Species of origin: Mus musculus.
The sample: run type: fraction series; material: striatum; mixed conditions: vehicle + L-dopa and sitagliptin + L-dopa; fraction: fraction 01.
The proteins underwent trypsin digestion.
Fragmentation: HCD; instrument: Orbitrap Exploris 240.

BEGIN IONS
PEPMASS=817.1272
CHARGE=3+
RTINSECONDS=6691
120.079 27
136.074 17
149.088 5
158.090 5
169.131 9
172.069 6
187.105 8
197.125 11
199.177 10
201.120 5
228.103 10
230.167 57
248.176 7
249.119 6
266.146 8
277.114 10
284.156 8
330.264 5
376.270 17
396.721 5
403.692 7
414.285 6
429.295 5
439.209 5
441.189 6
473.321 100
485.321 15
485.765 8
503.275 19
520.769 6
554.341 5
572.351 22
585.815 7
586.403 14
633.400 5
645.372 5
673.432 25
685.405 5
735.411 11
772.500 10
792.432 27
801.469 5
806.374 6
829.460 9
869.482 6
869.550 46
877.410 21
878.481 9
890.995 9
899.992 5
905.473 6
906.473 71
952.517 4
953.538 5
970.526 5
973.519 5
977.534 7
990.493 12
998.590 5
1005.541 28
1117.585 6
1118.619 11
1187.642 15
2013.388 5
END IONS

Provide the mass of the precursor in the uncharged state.
2448.360 Da = 3 × (m/z − 1.00728).

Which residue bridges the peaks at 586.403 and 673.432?
The separation is 87.029, consistent with serine (S) at residue mass 87.032.

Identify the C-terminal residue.
K, lysine.

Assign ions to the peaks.
  376.270 y1 +K(tmt)
  473.321 y2 +P
  586.403 y3 +L
  673.432 y4 +S
  772.500 y5 +V
  869.550 y6 +P
  998.590 y7 +E
  414.285 b2 +(tmt)-IA
  485.321 b3 +A
  572.351 b4 +S
  735.411 b5 +Y
  792.432 b6 +G
  906.473 b7 +N
  1005.541 b8 +V
  1118.619 b9 +I
  554.341 b4-H2O
  1187.642 b10-H2O
  878.481 a7
  169.131 int. PV-CO
  172.069 int. GN
  187.105 int. SV
  197.125 int. PV
  201.120 int. IS
  249.119 int. FE-CO
  266.146 int. PVS-H2O
  277.114 int. FE
  284.156 int. PVS
  120.079 imm(F)
  136.074 imm(Y)
  230.167 tag ion

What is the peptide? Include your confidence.
#1 (tmt)-IAASYGNVISVFEPVSLPK(tmt) | secure, 99%

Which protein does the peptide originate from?
DmX-like protein 1 (Dmxl1, Q6PNC0), residues 72 to 90.

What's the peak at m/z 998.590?
The signal at m/z 998.590 is annotated y7: the last 7 residues (EPVSLPK), charge 1+.

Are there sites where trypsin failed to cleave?
No, none.